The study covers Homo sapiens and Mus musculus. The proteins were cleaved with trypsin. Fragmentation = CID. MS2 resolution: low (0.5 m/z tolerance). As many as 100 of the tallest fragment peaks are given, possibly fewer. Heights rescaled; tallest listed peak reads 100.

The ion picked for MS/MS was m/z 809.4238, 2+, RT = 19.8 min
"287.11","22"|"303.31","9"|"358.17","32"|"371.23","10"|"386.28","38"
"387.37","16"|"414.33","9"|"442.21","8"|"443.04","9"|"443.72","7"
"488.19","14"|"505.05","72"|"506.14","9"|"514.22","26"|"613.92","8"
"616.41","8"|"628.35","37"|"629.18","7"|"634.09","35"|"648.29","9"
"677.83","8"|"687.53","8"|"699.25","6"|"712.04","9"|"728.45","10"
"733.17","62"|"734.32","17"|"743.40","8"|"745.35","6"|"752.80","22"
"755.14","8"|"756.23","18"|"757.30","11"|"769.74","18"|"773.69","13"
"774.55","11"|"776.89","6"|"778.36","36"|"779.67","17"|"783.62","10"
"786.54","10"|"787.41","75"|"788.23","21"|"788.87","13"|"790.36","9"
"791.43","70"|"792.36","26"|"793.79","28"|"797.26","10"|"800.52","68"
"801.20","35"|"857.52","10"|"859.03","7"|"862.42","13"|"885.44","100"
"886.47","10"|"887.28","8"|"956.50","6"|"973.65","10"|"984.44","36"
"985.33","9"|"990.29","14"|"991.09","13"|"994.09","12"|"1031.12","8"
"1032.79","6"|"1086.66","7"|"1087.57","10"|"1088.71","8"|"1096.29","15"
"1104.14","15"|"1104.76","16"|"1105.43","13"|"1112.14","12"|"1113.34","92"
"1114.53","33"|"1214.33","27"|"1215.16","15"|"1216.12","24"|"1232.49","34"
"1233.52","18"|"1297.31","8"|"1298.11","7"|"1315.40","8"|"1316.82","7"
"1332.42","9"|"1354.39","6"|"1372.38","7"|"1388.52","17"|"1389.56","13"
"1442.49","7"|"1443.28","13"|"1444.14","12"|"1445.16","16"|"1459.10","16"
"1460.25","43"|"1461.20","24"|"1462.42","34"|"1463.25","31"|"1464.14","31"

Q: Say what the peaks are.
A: y3 = 303.31, y5 = 505.05, y6 = 634.09, y7 = 733.17, y8 = 862.42, y9 = 990.29, y11 = 1232.49, b1 = 287.11, b2 = 386.28, b3 = 514.22, b4 = 628.35, b5 = 756.23, b6 = 885.44, b7 = 984.44, b8 = 1113.34, b10 = 1315.40, b11 = 1372.38, y5-NH3 = 488.19, b11-H2O = 1354.39, a2 = 358.17, a5 = 728.45, a7 = 956.50, precursor-H2O^2 = 800.52, precursor-NH3^2 = 801.20, y5+i = 506.14, b4+i = 629.18, y7+i = 734.32, b5+i = 757.30, b6+i = 886.47, b7+i = 985.33, b8+i = 1114.53, y11+i = 1233.52

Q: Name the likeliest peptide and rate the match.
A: {"(tmt)-GVQNQEVETTGAR": "firm, 99%"}

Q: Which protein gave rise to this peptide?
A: BTB/POZ domain-containing protein 8 (Btbd8, D3YUB6, Mus musculus), residues 670 to 682.

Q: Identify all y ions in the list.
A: y3, y5, y6, y7, y8, y9 and y11.

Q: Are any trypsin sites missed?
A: Count: 0.